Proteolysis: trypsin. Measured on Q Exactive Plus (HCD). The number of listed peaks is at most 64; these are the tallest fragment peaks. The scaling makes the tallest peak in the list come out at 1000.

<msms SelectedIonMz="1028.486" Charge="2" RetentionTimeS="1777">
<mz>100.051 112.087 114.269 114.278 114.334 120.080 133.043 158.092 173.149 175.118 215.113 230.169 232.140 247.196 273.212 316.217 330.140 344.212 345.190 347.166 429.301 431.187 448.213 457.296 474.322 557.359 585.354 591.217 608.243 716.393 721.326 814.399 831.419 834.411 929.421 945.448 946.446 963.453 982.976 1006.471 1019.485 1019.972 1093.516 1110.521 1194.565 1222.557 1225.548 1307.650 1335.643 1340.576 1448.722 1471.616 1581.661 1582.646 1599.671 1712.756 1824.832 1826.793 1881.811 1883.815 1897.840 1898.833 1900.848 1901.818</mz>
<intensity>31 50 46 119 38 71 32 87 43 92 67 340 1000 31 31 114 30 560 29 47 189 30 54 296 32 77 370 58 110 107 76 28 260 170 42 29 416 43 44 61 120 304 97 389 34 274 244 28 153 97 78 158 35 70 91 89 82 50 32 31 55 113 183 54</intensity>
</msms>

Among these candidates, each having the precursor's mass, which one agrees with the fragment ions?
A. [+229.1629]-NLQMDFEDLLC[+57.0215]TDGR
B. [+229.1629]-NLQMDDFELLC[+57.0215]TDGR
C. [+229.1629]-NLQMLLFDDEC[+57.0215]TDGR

B ([+229.1629]-NLQMDDFELLC[+57.0215]TDGR).

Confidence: firm
Interpreted peaks: 112.087 Imm-R-NH3, 120.080 Imm-F, 133.043 Imm-C(cam), 158.092 y(1)-NH3+, 175.118 y(1)+, 215.113 y(2)-NH3+, 230.169 cleaved tag, 232.140 y(2)+, 316.217 a(1)+, 330.140 y(3)-NH3+, 344.212 b(1)+, 347.166 y(3)+, 429.301 a(2)+, 431.187 y(4)-NH3+, 448.213 y(4)+, 457.296 b(2)+, 557.359 a(3)+, 585.354 b(3)+, 591.217 y(5)-NH3+, 608.243 y(5)+, 716.393 b(4)+, 721.326 y(6)+, 814.399 b(5)-NH3+, 831.419 b(5)+, 834.411 y(7)+, 929.421 b(6)-NH3+, 945.448 y(8)-H2O+, 946.446 b(6)+, 963.453 y(8)+, 1019.485 precursor-H2O++, 1019.972 precursor-NH3++, 1093.516 b(7)+, 1110.521 y(9)+, 1194.565 a(8)+, 1222.557 b(8)+, 1225.548 y(10)+, 1307.650 a(9)+, 1335.643 b(9)+, 1340.576 y(11)+, 1448.722 b(10)+, 1471.616 y(12)+, 1581.661 y(13)-H2O+, 1582.646 y(13)-NH3+, 1599.671 y(13)+, 1712.756 y(14)+, 1824.832 b(13)+